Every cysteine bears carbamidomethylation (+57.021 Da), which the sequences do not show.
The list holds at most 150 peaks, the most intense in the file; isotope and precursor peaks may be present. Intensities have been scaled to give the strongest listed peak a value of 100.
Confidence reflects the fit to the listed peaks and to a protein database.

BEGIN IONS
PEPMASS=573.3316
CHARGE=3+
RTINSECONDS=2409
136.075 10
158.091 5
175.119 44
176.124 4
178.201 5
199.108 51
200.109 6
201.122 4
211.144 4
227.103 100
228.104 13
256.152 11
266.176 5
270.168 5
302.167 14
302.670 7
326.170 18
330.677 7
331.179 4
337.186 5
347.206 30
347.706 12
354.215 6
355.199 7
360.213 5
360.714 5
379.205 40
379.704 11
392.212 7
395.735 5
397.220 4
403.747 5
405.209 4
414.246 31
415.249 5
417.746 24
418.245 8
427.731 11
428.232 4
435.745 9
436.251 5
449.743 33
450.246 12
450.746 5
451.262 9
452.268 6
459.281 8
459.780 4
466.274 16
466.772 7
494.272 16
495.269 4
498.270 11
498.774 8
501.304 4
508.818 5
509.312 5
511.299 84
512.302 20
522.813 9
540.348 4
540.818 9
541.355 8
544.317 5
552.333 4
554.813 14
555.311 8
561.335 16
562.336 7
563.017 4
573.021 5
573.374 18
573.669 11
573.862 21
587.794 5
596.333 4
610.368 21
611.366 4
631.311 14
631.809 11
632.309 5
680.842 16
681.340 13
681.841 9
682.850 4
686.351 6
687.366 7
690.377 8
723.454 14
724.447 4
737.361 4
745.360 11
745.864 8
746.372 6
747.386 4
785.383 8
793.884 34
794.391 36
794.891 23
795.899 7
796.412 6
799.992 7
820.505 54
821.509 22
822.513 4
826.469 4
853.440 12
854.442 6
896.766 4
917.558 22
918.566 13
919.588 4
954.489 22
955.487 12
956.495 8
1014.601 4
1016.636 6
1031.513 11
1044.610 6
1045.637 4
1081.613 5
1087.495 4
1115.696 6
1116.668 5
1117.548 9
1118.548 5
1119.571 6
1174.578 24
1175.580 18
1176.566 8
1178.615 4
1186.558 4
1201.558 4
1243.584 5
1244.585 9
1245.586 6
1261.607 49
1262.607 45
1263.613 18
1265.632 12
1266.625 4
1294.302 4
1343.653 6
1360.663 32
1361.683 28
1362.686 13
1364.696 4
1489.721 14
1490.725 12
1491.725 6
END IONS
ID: M[Oxidation]R[Dimethyl]K[Dimethyl]DTPPPLVPPAAR, probability 85%
Elemental formula: C77H132N22O20S | Explained intensity: 28% | Source protein: Methylosome protein WDR77 (Wdr77, Q99J09) | Residues: 1-15 | Observed mass: 1716.973 Da | Residues the ladder does not order: M1-D4, P12-A14
Identified fragments:
  158.091 y1-17
  175.119 y1
  176.124 y1 isotope
  256.152 y5^2
  302.167 b4^2
  302.670 b4^2 isotope
  337.186 int PPAA
  392.212 b6-18^2
  397.220 y4-17
  414.246 y4
  415.249 y4 isotope
  449.743 b7^2
  450.246 b7^2 isotope
  450.746 b7^2 2nd isotope
  459.281 y9^2
  459.780 y9^2 isotope
  494.272 y5-17
  498.270 b8^2
  498.774 b8^2 isotope
  511.299 y5
  512.302 y5 isotope
  554.813 b9^2
  555.311 b9^2 isotope
  610.368 y6
  611.366 y6 isotope
  723.454 y7
  820.505 y8
  821.509 y8 isotope
  822.513 y8 2nd isotope
  917.558 y9
  918.566 y9 isotope
  1014.601 y10

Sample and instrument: This sample is of Mus musculus origin. RIPA lysates, acetone precipitation, reduction/alkylation, light/heavy formaldehyde dimethylation, 1:1 mixing, trypsin digestion, polyglycerol-aldehyde negative selection of N-terminal peptides (TAILS), SDB-RPS desalting, fractionation, LC-MS/MS on LTQ-Orbitrap. The proteins were cleaved with trypsin. Acquisition details: instrument LTQ Orbitrap, fragmentation HCD.